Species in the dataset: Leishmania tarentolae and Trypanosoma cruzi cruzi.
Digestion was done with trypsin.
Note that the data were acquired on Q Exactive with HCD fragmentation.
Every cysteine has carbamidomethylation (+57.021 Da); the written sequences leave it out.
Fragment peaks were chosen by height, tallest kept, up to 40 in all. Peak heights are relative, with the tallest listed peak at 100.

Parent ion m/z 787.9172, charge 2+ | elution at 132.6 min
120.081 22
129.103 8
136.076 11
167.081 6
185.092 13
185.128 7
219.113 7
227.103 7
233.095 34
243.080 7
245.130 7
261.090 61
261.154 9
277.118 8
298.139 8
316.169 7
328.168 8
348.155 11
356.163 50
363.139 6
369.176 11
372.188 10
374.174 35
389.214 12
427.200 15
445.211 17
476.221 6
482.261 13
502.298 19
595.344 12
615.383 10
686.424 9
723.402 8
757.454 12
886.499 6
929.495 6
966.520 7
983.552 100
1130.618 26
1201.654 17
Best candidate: EMLAFPEAALLQNK, 99%
Elemental formula: C71H115N17O21S
Calculated mass: 1573.8174 Da
Error: +1.5 ppm
Matched intensity: 87%
Backbone bonds with an ion: 11 of 13
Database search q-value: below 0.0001
Source protein: Uncharacterized protein (LtaPh_3543600, A0A640KT76)
Measured neutral mass: 1573.820 Da
Stretches of unproven order: E1-M2, N13-K14
Fragment annotation: y9 at 983.552 | b2 at 261.090 | b3-H2O at 356.163 | b3 at 374.174 | a2 at 233.095 | y10 at 1130.618 | imm F at 120.081 | y4 at 502.298 | b4 at 445.211 | y11 at 1201.654 | b4-H2O at 427.200 | PEAAL internal at 482.261 | y7 at 757.454 | y3 at 389.214 | PEAALL internal at 595.344 | PEAA internal at 369.176 | y5 at 615.383 | y3-NH3 at 372.188 | y2 at 261.154 | y6 at 686.424 | PEA internal at 298.139 | y1-H2O at 129.103 | MLA internal at 316.169 | b2-H2O at 243.080 | LA internal at 185.128 | AF internal at 219.113 | y9-NH3 at 966.520 | PE internal at 227.103 | ML internal at 245.130 | y8 at 886.499